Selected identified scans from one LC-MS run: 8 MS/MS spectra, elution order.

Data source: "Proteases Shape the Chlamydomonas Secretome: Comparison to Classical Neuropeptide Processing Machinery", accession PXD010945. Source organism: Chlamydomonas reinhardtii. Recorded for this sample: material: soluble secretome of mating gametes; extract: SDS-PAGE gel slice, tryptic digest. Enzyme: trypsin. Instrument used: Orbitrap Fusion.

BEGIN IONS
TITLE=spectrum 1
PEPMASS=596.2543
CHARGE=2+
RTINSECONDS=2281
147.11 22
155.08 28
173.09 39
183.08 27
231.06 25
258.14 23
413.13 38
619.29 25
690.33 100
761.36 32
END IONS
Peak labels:
* 147.11 = y1 +K
* 619.29 = y5
* 690.33 = y6 +A
* 761.36 = y7 +A
* 258.14 = y2-H2O
* 183.08 = b2-H2O
* 413.13 = b4-H2O
* 173.09 = a2
* 231.06 = internal DD
Best hit: EADDAADDLEK
Est. probability: 90%

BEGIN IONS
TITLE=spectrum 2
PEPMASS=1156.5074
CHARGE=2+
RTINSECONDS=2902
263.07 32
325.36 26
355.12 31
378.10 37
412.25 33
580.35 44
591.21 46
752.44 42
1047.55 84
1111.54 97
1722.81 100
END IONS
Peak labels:
* 412.25 = y4
* 580.35 = y6 +PA
* 752.44 = y8 +AT
* 1111.54 = y11 +PM[+15.9949]D
* 263.07 = b2 +M[+15.9949]D
* 378.10 = b3 +D
* 591.21 = b6 +AAA
Best hit: M[+15.9949]DDAAAPANGEAAPM[+15.9949]DATPAPAPK
Est. probability: 90%

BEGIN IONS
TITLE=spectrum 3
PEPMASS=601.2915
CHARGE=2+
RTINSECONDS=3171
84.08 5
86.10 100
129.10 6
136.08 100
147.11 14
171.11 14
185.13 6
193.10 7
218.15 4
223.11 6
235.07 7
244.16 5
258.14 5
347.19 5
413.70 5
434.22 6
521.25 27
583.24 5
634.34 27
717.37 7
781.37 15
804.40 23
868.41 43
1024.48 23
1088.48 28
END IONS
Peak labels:
* 147.11 = y1 +K
* 347.19 = y3 +AE
* 434.22 = y4 +S
* 521.25 = y5 +S
* 634.34 = y6 +I
* 781.37 = y7 +M[+15.9949]
* 868.41 = y8 +S
* 1088.48 = y10 +GY
* 171.11 = b2 +IG
* 129.10 = y1-H2O
* 258.14 = y2-H2O
* 717.37 = y7-CH4SO
* 804.40 = y8-CH4SO
* 235.07 = internal SM[+15.9949]
* 84.08 = imm. K-NH3
* 86.10 = imm. L/I
* 136.08 = imm. Y
Best hit: IGYSM[+15.9949]ISSAEK
Est. probability: 99%

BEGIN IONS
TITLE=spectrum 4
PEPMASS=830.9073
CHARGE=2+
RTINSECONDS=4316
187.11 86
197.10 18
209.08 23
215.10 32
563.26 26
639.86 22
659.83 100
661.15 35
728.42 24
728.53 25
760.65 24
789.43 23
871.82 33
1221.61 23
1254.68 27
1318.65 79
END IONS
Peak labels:
* 563.26 = y5
* 789.43 = y7 +II
* 1221.61 = y11
* 1318.65 = y12 +P
* 659.83 = y12++
* 215.10 = b2 +DV
* 187.11 = a2
Best hit: DVQPGEM[+15.9949]VIITEEGK
Est. probability: 90%

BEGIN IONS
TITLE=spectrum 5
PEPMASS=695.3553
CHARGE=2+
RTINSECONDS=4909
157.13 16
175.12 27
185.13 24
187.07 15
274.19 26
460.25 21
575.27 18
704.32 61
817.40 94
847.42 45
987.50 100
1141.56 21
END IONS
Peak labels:
* 175.12 = y1 +R
* 274.19 = y2 +V
* 460.25 = y4 +GE
* 575.27 = y5 +D
* 704.32 = y6 +E
* 817.40 = y7 +L
* 185.13 = b2 +LA
* 157.13 = a2
Best hit: LAAM[+15.9949]GLLEDGEVR
Est. probability: 99%

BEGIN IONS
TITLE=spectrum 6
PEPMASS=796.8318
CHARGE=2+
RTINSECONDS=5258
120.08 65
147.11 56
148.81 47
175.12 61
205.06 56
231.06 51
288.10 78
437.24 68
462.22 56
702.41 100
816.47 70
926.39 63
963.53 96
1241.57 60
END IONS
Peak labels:
* 147.11 = y1 +K
* 462.22 = y4 +AED
* 926.39 = y7 +YDW
* 1241.57 = y10 +TTI
* 205.06 = b2 +M[+15.9949]G
* 288.10 = b3-CH4SO
Best hit: M[+15.9949]GM[+15.9949]TTIYDWAEDK
Est. probability: 90%

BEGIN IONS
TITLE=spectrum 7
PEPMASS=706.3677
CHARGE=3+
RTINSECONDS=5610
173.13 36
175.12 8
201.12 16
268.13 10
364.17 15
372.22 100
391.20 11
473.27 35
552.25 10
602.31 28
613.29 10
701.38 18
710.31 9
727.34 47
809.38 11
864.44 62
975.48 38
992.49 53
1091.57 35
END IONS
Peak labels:
* 372.22 = y4
* 473.27 = y5 +T
* 602.31 = y6 +E
* 701.38 = y7 +V
* 864.44 = y8 +Y
* 992.49 = y9 +Q
* 1091.57 = y10 +V
* 201.12 = b2 +VT
* 975.48 = y9-NH3
* 173.13 = a2
* 391.20 = internal VQY
Best hit: VTPTSGGVNNVVQYVETPAGK
Est. probability: 90%

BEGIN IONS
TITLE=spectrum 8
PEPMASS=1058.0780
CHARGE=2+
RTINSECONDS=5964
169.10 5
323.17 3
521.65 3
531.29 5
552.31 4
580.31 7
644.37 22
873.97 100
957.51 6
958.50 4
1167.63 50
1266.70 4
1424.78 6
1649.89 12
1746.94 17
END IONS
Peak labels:
* 531.29 = y5
* 644.37 = y6 +L
* 957.51 = y9 +PTD
* 1167.63 = y11 +PI
* 1266.70 = y12 +V
* 1424.78 = y14 +GT
* 1649.89 = y17 +PGA
* 1746.94 = y18 +P
* 873.97 = y18++
* 169.10 = internal PA
* 323.17 = internal APPG
Best hit: ISPAPPGAGTVPIPTDLPTSAR
Est. probability: 90%